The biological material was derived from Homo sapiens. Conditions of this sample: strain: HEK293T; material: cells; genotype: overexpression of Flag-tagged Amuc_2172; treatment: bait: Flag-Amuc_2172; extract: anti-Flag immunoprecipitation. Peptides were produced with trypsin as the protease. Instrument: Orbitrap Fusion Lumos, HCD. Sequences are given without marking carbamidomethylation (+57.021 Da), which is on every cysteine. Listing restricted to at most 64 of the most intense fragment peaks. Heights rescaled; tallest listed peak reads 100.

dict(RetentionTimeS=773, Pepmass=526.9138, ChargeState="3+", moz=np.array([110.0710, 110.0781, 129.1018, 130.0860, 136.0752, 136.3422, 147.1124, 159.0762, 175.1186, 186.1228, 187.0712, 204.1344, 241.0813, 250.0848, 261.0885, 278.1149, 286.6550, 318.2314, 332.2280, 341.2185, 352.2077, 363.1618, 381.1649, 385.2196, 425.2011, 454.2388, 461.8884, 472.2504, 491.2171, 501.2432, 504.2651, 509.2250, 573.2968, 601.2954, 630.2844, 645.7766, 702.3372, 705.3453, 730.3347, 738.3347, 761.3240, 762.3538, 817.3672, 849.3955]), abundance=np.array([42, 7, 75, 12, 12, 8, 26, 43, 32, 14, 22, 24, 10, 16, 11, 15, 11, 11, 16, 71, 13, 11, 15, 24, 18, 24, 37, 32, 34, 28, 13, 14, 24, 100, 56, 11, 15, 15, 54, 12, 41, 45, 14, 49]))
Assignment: RVESEESGDEEGKK (confident, 98%)
Intensity explained: 47%
Ions assigned: 129.1018 y1-H2O, 130.0860 y1-NH3, 147.1124 y1, 286.6550 y5-H2O 2+, 332.2280 y3, 385.2196 b3, 425.2011 y8 2+, 454.2388 b4-H2O, 472.2504 b4, 573.2968 a5, 601.2954 b5, 702.3372 a6, 705.3453 y6, 730.3347 b6, 762.3538 y7, 817.3672 b7, 849.3955 y8